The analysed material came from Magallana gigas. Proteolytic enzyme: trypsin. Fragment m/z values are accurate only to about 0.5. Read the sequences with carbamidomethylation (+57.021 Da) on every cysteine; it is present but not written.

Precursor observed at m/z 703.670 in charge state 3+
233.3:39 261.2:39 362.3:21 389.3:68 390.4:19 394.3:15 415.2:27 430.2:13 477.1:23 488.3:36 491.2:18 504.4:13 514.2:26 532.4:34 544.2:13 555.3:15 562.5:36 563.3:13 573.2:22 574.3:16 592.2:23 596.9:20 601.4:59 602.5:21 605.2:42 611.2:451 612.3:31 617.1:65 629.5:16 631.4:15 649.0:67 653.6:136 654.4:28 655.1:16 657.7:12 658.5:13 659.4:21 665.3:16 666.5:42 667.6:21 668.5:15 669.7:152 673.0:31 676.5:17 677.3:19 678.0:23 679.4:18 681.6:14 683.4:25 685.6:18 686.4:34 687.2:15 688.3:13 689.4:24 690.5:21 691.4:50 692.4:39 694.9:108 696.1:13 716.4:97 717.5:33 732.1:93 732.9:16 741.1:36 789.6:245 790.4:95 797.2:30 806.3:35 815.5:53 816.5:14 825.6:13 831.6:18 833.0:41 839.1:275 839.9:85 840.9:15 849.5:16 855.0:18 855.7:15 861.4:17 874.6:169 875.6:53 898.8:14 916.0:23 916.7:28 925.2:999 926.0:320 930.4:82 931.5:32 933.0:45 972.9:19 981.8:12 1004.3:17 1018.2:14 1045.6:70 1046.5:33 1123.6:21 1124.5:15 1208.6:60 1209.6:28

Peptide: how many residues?
18 residues.

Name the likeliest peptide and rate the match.
FLTAVDMAHPEYTEELSR
Match confidence: 0.99

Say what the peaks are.
925.2 = y16²⁺, 611.2 = y16-H2O³⁺, 839.1 = y14²⁺, 789.6 = y13²⁺, 874.6 = y15²⁺, 716.4 = y6-H2O, 732.1 = y12²⁺, 666.5 = y11²⁺, 233.3 = a2, 261.2 = b2, 562.5 = y9²⁺, 532.4 = b5, 717.5 = y6-H2O M+1, 362.3 = b3, 1123.6 = y9, 1124.5 = y9 M+1

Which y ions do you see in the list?
y9, y11, y12, y13, y14, y15 and y16.

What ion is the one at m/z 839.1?
At m/z 839.1 the ion is y14²⁺, which denotes the last 14 residues (VDMAHPEYTEELSR), charge 2+.

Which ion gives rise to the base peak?
Peak m/z 925.2 -> y16²⁺: the last 16 residues (TAVDMAHPEYTEELSR), charge 2+.

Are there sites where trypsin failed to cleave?
No.